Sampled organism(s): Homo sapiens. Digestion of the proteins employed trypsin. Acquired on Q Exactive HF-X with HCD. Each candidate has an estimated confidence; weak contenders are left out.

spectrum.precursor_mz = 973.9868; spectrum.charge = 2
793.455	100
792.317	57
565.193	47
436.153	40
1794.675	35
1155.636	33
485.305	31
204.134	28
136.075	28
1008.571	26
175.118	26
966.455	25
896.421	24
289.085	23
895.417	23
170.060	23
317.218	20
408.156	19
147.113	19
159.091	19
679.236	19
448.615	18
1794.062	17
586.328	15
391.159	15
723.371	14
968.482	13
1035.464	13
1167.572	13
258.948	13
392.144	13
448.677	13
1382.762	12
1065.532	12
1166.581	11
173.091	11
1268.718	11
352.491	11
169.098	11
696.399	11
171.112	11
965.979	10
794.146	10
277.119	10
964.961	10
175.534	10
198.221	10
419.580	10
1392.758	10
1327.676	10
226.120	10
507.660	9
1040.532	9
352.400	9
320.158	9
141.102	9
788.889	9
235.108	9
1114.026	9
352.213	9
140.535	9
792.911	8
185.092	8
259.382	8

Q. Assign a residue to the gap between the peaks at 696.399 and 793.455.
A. With a residue mass of 97.053, proline (P) matches the gap of 97.056.

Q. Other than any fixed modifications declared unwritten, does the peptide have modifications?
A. Yes. Modification entry: acetylation on the N-terminus.

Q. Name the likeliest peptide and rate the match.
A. [+42.0106]-MDFENLFSKPPNPALGK
ID confidence: 99%

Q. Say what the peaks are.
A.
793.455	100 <y8>
792.317	57 <b6>
565.193	47 <b4>
436.153	40 <b3>
1794.675	35 <none>
1155.636	33 <y11>
485.305	31 <y5>
204.134	28 <y2>
136.075	28 <none>
1008.571	26 <y10>
175.118	26 <none>
966.455	25 <none>
896.421	24 <none>
289.085	23 <b2>
895.417	23 <none>
170.060	23 <none>
317.218	20 <y3>
408.156	19 <a3>
147.113	19 <y1>
159.091	19 <none>
679.236	19 <b5>
448.615	18 <none>
1794.062	17 <none>
586.328	15 <none>
391.159	15 <internal-FEN>
723.371	14 <none>
968.482	13 <none>
1035.464	13 <none>
1167.572	13 <none>
258.948	13 <none>
392.144	13 <internal-DFE>
448.677	13 <none>
1382.762	12 <y13>
1065.532	12 <none>
1166.581	11 <none>
173.091	11 <none>
1268.718	11 <y12>
352.491	11 <none>
169.098	11 <internal-PA>
696.399	11 <y7>
171.112	11 <internal-LG>
965.979	10 <none>
794.146	10 <none>
277.119	10 <internal-FE>
964.961	10 <precursor-H2O++>
175.534	10 <none>
198.221	10 <none>
419.580	10 <none>
1392.758	10 <none>
1327.676	10 <none>
226.120	10 <none>
507.660	9 <none>
1040.532	9 <none>
352.400	9 <none>
320.158	9 <none>
141.102	9 <internal-PA-CO>
788.889	9 <none>
235.108	9 <internal-FS>
1114.026	9 <none>
352.213	9 <none>
140.535	9 <none>
792.911	8 <none>
185.092	8 <none>
259.382	8 <none>